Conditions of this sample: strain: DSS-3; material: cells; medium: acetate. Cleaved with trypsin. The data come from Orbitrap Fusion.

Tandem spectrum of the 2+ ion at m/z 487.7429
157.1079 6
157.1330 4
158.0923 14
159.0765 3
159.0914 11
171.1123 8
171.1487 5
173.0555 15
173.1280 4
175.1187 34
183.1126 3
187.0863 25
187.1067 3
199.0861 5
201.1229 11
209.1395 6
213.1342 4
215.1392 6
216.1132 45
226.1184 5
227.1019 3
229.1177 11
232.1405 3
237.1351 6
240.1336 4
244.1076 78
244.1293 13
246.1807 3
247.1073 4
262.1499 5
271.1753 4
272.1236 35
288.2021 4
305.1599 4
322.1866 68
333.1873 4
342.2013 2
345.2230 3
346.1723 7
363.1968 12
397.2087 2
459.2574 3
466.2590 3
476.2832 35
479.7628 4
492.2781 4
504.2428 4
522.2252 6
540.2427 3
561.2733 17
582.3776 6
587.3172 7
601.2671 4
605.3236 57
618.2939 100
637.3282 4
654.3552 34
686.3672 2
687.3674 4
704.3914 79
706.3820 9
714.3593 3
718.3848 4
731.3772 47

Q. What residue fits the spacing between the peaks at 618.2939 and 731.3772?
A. The difference is 113.0833, which corresponds to leucine or isoleucine (L/I), residue mass 113.0841.

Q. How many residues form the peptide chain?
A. The peptide has 10 residues.

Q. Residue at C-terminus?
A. R, that is, arginine.

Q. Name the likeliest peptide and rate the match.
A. GWLGGGNTGR, 0.99

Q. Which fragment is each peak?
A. [(618.2939, "y7"), (244.1076, "b2"), (731.3772, "y8"), (216.1132, "a2"), (175.1187, "y1"), (561.2733, "y6"), (158.0923, "y1-NH3"), (159.0914, "imm. W"), (157.1079, "y1-H2O"), (601.2671, "y7-NH3"), (333.1873, "y3"), (232.1405, "y2")]

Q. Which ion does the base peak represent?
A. You are looking at y7 at m/z 618.2939, which corresponds to the last 7 residues (GGGNTGR), charge 1+.

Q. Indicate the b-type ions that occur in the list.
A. b2.

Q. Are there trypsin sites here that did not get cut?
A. None.